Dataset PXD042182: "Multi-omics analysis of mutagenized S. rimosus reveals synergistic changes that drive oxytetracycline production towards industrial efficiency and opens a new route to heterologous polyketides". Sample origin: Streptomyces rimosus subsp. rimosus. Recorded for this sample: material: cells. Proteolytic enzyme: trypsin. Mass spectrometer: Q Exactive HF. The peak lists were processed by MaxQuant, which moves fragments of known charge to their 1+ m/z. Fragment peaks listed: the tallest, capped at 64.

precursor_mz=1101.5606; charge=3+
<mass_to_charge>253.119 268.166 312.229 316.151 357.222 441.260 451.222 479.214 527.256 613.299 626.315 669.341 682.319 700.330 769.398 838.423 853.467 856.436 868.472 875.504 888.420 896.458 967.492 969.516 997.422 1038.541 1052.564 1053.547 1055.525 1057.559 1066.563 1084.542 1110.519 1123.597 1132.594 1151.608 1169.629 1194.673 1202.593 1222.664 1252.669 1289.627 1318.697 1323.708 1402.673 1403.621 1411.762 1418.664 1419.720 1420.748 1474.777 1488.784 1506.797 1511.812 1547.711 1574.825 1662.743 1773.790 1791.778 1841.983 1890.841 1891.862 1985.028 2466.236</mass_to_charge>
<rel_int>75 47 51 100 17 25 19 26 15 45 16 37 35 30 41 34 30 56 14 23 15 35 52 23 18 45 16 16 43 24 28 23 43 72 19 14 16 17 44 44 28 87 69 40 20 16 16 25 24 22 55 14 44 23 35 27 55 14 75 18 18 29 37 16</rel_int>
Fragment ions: y2 253.119, b3 316.151, a4 451.222, b4 479.214, b9 997.422, b10 1110.519, y24^2 1318.697, y14 1474.777, b17 1985.028
Peptide call: SDLYSTGC[Carbamidomethyl]LLYELLTVRPPFVGDSPVAVAY
Chance of being right: 0.90
Monoisotopic mass: 3301.6581 Da
Precursor error: +0.6 ppm
Intensity explained: 21%
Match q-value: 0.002
From protein: non-specific serine/threonine protein kinase (pknB1, A0ABY3Z2C0)
Residues: 197-226
Species: Streptomyces rimosus
Precursor neutral mass: 3301.660 Da
Residues the ladder does not order: S1-L3, S5-T6, G7-L9, Y11-V16, P18-V28, A29-Y30